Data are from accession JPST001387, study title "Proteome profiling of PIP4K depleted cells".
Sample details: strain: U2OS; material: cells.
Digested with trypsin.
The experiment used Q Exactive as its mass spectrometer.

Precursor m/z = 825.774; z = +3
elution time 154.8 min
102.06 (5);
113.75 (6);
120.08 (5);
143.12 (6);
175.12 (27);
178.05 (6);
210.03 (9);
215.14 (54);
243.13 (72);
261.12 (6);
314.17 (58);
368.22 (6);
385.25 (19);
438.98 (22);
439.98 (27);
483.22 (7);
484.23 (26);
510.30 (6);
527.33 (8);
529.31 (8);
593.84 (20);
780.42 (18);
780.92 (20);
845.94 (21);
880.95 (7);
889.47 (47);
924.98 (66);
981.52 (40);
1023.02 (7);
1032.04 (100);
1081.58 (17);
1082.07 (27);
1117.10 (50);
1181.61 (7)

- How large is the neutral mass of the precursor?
  By the relation M = (m/z − 1.00728) × 3, M is 2474.300 Da.

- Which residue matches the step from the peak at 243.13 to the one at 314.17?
  The gap comes to 71.04. The residue that fits is alanine (A), residue mass 71.04.

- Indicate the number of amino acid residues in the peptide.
  A total of 22 residues.

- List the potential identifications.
  LEAVTLASMLMEENFLRPVGVR
P(correct): 0.99

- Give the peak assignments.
  175.12,y1
527.33,y5
529.31,y9++
593.84,y10++
780.42,y13++
845.94,y14++
889.47,y15++
924.98,y16++
981.52,y17++
1032.04,y18++
1081.58,y19++
1117.10,y20++
1181.61,y21++
243.13,b2
314.17,b3
510.30,y5-NH3
880.95,y15-NH3++
215.14,a2
385.25,internal AVTL
102.06,E immonium
120.08,F immonium
780.92,y13++ 13C

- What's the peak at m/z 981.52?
  The signal at m/z 981.52 corresponds to y17++, namely the last 17 residues (LASMLMEENFLRPVGVR), charge 2+.

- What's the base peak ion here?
  The peak at m/z 1032.04 is the ion y18++, which here means the last 18 residues (TLASMLMEENFLRPVGVR), charge 2+.